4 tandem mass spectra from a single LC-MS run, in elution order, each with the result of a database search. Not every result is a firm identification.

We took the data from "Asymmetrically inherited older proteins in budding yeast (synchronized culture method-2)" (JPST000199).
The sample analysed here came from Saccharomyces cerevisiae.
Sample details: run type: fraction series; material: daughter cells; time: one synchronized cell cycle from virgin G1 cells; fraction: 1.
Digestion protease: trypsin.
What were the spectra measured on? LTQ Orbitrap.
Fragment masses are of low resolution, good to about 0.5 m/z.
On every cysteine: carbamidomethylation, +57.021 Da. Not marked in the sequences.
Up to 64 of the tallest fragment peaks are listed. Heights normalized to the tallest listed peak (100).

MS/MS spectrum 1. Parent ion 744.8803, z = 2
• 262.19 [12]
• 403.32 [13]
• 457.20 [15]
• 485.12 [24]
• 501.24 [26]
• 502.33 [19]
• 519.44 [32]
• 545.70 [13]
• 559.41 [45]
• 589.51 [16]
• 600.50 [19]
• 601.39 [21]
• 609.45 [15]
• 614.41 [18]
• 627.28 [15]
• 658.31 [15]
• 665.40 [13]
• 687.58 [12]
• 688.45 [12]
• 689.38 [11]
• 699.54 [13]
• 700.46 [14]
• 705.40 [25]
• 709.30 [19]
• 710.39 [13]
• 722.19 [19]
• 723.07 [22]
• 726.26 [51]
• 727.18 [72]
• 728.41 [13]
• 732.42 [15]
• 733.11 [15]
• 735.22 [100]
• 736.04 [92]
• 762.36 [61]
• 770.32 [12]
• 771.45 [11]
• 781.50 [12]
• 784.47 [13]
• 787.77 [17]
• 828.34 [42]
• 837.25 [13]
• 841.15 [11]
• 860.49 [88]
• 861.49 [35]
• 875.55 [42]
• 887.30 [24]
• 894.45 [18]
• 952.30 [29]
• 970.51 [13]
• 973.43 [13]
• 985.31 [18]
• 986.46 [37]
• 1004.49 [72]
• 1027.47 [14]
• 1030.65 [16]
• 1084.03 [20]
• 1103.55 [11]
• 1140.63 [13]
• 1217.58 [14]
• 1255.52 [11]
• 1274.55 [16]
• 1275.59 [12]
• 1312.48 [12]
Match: DGVNVEIGSVGIDSK
Est. probability: 99%
Next best: -
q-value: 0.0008
Organism: Saccharomyces cerevisiae
Assigned peaks:
457.20 a5
485.12 b5
501.24 y5-H2O
519.44 y5
609.45 y12^2+
614.41 b6
687.58 y14^2+
705.40 y7
709.30 b7-H2O
727.18 b7
762.36 y8
784.47 b8
875.55 y9
952.30 b10-H2O
970.51 b10
1004.49 y10
1027.47 b11
1103.55 y11
1140.63 b12
1217.58 y12
1255.52 b13

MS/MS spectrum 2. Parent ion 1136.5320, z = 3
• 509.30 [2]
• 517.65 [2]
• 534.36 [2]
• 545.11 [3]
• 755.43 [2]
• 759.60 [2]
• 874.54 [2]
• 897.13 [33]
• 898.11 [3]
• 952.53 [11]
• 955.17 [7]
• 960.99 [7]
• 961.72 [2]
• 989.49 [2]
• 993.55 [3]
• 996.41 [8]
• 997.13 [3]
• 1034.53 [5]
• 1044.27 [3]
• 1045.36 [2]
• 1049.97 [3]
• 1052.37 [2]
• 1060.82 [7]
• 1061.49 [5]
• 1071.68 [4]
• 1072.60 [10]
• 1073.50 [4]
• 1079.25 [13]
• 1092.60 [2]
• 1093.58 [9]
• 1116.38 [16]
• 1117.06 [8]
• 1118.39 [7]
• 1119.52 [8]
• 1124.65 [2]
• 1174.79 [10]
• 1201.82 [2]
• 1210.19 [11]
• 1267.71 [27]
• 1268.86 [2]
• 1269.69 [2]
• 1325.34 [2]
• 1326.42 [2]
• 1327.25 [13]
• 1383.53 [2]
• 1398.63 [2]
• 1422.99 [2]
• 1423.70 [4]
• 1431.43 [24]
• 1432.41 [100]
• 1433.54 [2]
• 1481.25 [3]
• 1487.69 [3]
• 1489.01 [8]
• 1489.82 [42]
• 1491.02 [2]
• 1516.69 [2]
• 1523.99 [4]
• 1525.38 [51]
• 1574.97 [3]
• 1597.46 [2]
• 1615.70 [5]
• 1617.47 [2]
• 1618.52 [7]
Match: SSSAVLKNTVHSNGQYNPTNETSGTRMQDQR
Est. probability: 80%
Next best: -
Assigned peaks:
545.11 b6
993.55 b19^2+
1061.49 y9-NH3
1072.60 y29-H2O^3+ or b30-H2O^3+
1124.65 b11
1432.41 y25^2+
1489.01 y26^2+

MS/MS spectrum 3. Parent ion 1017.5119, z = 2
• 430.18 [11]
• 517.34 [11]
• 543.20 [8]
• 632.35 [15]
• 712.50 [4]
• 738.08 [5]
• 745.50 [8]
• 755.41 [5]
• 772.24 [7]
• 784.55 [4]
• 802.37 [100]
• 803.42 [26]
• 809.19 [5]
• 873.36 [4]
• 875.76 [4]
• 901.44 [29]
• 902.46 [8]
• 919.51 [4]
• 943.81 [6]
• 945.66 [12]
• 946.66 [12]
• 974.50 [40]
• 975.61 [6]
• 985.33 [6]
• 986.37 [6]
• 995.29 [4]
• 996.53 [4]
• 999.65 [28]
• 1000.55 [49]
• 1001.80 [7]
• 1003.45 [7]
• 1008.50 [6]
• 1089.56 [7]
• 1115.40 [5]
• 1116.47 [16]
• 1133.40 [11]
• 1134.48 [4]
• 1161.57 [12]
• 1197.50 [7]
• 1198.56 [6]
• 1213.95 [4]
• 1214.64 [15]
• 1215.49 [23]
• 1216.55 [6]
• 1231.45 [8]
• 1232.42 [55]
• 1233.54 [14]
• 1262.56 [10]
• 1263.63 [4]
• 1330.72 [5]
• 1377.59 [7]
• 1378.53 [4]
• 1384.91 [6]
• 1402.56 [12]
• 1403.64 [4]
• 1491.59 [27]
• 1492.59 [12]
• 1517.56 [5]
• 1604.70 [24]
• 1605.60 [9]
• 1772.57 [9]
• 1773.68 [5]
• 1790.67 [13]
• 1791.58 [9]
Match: TDNVINDTFLVGLDSWPK
Est. probability: 99%
Next best: -
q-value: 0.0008
Organism: Saccharomyces cerevisiae
Assigned peaks:
430.18 y3 or b4
517.34 y4
543.20 b5
632.35 y5
745.50 y6
755.41 b7-NH3
772.24 b7
802.37 y7
803.42 y7 isotope
873.36 b8
901.44 y8
902.46 y8 isotope
996.53 y9-H2O
1003.45 b9-NH3
1008.50 p-H2O^2+
1115.40 b10-H2O
1116.47 b10-NH3
1133.40 b10
1134.48 b10 isotope
1161.57 y10
1214.64 b11-H2O
1215.49 b11-NH3
1216.55 b11-NH3 isotope
1232.42 b11
1233.54 b11 isotope
1262.56 y11
1263.63 y11 isotope
1377.59 y12
1378.53 y12 isotope
1402.56 b13
1403.64 b13 isotope
1491.59 y13
1492.59 y13 isotope
1517.56 b14
1604.70 y14 or b15
1790.67 b16
1791.58 b16 isotope

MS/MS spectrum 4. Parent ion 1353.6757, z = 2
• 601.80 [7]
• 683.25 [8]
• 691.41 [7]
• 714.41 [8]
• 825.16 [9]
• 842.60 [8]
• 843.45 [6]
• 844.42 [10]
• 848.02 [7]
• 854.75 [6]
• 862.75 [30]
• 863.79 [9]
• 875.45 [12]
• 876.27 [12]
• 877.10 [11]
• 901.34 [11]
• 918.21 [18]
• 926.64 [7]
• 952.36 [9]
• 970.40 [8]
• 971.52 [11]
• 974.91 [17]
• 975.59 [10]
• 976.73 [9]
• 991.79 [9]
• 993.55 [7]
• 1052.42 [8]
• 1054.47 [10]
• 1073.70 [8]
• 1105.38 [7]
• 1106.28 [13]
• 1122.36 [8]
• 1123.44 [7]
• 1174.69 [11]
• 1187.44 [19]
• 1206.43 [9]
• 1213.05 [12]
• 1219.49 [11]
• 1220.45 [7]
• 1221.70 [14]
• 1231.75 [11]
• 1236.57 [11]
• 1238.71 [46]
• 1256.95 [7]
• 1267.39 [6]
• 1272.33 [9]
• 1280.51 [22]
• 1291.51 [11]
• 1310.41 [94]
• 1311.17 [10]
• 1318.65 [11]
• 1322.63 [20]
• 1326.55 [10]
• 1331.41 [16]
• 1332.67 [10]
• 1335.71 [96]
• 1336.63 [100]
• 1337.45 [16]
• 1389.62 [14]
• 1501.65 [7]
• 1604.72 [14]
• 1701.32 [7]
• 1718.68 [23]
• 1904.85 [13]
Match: DEIETLTWNTNTTTDEQLLELVK
Est. probability: 90%
Next best: -
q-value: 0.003
Organism: Saccharomyces cerevisiae
Assigned peaks:
683.25 b6-H2O
714.41 y6
970.40 b8-H2O
971.52 y8
1187.44 y10
1231.75 y21^2+
1389.62 y12
1501.65 b13-H2O
1604.72 y14
1718.68 y15 or b15-NH3
1904.85 y16